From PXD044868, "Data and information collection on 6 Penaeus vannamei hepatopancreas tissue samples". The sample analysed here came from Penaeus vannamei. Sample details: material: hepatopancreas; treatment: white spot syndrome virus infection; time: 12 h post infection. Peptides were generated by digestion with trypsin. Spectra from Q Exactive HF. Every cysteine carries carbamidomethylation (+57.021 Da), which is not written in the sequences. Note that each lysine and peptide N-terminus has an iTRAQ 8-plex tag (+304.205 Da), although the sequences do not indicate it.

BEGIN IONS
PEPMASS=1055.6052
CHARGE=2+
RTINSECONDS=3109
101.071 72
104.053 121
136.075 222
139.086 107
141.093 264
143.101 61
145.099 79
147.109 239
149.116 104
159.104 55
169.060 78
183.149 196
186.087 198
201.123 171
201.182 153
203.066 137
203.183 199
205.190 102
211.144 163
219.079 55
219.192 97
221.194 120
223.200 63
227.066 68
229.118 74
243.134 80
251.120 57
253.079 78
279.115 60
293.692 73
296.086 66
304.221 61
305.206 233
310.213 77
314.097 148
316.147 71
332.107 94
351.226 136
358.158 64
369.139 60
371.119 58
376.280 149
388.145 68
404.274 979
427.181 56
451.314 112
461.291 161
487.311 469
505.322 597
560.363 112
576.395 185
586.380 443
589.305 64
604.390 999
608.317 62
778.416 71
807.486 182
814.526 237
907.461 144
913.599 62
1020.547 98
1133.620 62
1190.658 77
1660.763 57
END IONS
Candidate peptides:
* SESVAEILGLPASTK 75%
Peak annotations:
451.314,y(1)+ +K
807.486,y(5)+
608.317,b(3)+ +SES
778.416,b(5)+ +VA
907.461,b(6)+ +E
1020.547,b(7)+ +I
1133.620,b(8)+ +L
1190.658,b(9)+ +G